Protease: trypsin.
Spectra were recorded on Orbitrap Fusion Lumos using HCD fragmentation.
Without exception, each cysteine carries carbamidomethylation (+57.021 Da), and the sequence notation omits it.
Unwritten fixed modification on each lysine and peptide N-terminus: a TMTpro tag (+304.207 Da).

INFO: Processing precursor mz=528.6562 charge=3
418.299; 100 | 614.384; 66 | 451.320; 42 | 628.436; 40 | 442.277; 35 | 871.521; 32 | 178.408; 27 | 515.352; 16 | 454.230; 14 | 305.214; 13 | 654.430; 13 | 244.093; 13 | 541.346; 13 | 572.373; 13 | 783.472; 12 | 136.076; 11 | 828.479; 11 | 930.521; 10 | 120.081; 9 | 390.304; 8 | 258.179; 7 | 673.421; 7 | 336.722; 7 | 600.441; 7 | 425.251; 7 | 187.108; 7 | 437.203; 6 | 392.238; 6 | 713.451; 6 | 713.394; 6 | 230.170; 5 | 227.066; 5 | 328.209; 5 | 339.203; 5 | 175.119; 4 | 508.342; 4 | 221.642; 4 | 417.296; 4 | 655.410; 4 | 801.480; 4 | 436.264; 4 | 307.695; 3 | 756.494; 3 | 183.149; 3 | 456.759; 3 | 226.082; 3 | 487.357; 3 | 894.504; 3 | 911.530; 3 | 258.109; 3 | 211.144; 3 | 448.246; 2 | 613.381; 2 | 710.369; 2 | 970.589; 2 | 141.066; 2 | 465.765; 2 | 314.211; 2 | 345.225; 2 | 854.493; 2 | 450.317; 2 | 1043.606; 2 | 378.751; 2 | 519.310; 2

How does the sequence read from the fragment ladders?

Taking the precursor at m/z 528.6562 with its charge of 3+, we get a neutral mass of 1582.947 Da.

The y series goes from the C-terminus, and its starting value is water plus a proton (19.018):
y1 175.119: +156.101 = R
y3 345.225: +170.106 = possibly A + V, or G + L/I
y4 442.277: +97.052 = P
y5 541.346: +99.069 = V
y6 654.430: +113.084 = L/I
y7 783.472: +129.042 = E
y8 911.530: +128.058 = Q
The whole peptide (MH+) lies 672.42 above the last y ion, matching a gap of unknown composition

The b series is read from the N-terminus and starts from a proton (1.007):
b2 515.352: +514.345 = possibly L/I + P, after taking off the terminal +304.21
b3 572.373: +57.021 = G
b4 673.421: +101.048 = T
b5 801.480: +128.059 = Q
b6 930.521: +129.041 = E
b7 1043.606: +113.085 = L/I

Partial sequence: [514.345 Da]GTQELVP[170.106 Da]R. Read L as L or I.

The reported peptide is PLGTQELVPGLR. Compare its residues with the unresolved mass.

514.345 = [TMTpro]-PL (calculated 514.344)
170.106 = GL (calculated 170.106)
The peptide's calculated mass is 1582.937 Da.

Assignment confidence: good, 90%
Ion assignments: y1 = 175.119, y4++ = 221.642, intact tag = 305.214, y3 = 345.225, y7++ = 392.238, y4-NH3 = 425.251, y4 = 442.277, a2 = 487.357, b2 = 515.352, y5 = 541.346, b3 = 572.373, y6 = 654.430, b4-H2O = 655.410, b4 = 673.421, y7 = 783.472, b5 = 801.480, y8-NH3 = 894.504, y8 = 911.530, b6 = 930.521, b7 = 1043.606